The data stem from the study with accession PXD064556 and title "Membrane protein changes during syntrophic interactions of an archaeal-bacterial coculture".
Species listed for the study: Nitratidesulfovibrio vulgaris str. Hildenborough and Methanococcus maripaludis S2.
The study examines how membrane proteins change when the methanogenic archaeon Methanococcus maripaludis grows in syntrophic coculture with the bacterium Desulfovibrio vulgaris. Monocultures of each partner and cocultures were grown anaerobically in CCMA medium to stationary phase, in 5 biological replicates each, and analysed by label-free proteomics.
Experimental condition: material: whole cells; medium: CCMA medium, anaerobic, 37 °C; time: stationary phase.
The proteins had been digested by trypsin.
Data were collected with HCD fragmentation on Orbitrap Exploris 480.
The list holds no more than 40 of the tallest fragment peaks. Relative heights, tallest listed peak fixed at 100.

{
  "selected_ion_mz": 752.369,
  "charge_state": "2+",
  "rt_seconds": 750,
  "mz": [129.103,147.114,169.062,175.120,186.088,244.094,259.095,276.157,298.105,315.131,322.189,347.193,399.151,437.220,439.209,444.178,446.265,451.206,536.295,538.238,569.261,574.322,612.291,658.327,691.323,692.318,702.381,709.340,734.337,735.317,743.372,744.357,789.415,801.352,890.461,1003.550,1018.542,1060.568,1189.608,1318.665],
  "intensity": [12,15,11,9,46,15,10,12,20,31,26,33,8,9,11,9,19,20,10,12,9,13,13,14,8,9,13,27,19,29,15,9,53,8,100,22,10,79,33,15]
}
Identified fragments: y1 +K = 147.114; y2 +E = 276.157; y3 +A = 347.193; y4 +V = 446.265; y5 +Q = 574.322; y6 +Q = 702.381; y7 +S = 789.415; y8 +T = 890.461; y9 +L = 1003.550; y10 +G = 1060.568; y11 +E = 1189.608; y12 +E = 1318.665; b2 +AN = 186.088; b3 +E = 315.131; b4 +E = 444.178; y1-H2O = 129.103; y8-NH3^2 = 437.220; b2-NH3 = 169.062; b3-NH3 = 298.105; prec-H2O^2 = 743.372; int(NE) = 244.094; int(EE) = 259.095
Shortlist:
  ANEEGLTSQQVAEK (99%)
Modified residues: none
Taxon: Nitratidesulfovibrio vulgaris
Measured neutral mass: 1502.723 Da